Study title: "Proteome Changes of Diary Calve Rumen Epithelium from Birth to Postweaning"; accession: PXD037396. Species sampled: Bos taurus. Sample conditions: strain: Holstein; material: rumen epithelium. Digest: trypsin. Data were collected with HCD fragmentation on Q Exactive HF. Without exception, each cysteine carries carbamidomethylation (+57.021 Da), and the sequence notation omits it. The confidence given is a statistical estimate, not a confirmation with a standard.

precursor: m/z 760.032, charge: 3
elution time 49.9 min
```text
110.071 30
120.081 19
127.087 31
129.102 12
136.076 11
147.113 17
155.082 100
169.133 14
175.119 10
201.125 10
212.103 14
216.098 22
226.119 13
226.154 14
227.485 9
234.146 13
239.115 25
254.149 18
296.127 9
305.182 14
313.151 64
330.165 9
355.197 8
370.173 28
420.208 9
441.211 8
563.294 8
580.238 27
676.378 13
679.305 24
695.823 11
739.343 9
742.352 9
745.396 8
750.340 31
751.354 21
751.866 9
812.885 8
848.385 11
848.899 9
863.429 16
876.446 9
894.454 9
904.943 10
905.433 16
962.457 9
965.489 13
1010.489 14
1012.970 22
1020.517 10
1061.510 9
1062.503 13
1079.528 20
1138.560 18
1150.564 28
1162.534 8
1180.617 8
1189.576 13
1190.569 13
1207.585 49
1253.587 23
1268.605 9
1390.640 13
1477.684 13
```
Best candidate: GPVTDLAFSHDGAFLAVCDASK, 0.99
Molecular formula: C100H152N26O33S | Share of listed intensity explained: 53% | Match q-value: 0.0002 | From protein: WD repeat-containing protein 1 (WDR1, Q2KJH4) | Location: 490-511 | Organism: Bos taurus | Neutral mass: 2277.074 Da
Labelled peaks:
  110.071 imm. H
  120.081 imm. F
  127.087 a2+
  129.102 y1-H2O+
  147.113 y1+
  155.082 b2+
  201.125 VT internal
  226.154 a3+
  234.146 y2+
  254.149 b3+
  305.182 y3+
  330.165 TDL internal
  355.197 b4+
  420.208 y4+
  580.238 y5+
  679.305 y6+
  695.823 y13++
  739.343 y14++
  750.340 y7+
  812.885 y15++
  848.385 y16++
  863.429 y8+
  904.943 y17++
  962.457 y18++
  1010.489 y9+
  1012.970 y19++
  1062.503 y20++
  1138.560 y11+
  1253.587 y12+
  1268.605 b13+
  1390.640 y13+
  1477.684 y14+